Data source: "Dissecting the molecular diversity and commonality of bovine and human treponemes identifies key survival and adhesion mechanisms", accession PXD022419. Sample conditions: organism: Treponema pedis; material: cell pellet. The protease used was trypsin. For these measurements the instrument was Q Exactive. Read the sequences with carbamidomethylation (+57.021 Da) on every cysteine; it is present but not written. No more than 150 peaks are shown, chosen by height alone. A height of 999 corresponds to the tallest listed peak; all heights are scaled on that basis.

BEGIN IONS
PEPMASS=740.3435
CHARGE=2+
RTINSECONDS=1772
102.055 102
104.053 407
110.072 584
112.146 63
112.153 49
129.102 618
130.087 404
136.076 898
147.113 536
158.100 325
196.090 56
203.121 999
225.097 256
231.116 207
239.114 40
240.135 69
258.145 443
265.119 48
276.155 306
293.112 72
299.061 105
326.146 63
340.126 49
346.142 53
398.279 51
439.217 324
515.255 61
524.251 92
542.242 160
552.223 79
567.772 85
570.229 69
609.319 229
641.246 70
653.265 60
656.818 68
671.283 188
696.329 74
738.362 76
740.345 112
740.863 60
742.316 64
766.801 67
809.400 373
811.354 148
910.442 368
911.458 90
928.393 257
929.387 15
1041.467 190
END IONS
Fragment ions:
147.113: y1
276.155: y2
439.217: y3
609.319: y5
738.362: y6
809.400: y7
910.442: y8
524.251: y9²⁺
567.772: y10²⁺
231.116: b2
346.142: b3
570.229: b5
671.283: b6
742.316: b7
928.393: b9
1041.467: b10
129.102: y1-H2O
130.087: y1-NH3
258.145: y2-H2O
515.255: y9-H2O²⁺
552.223: b5-H2O
653.265: b6-H2O
203.121: a2
740.345: prec²⁺
225.097: SH internal
239.114: HT internal
265.119: YE-CO internal
293.112: YE internal
326.146: SHT internal
340.126: DSH internal
102.055: immonium E
104.053: immonium M
110.072: immonium H
136.076: immonium Y
ID: MVDSHTAEGLYEK (99%)
Modified residues: none | Chemical formula: C63H98N16O23S | Calculated monoisotopic mass: 1478.6711 Da | Precursor mass error: +0.9 ppm | Matched intensity: 86% | Bond coverage: 11 of 12 | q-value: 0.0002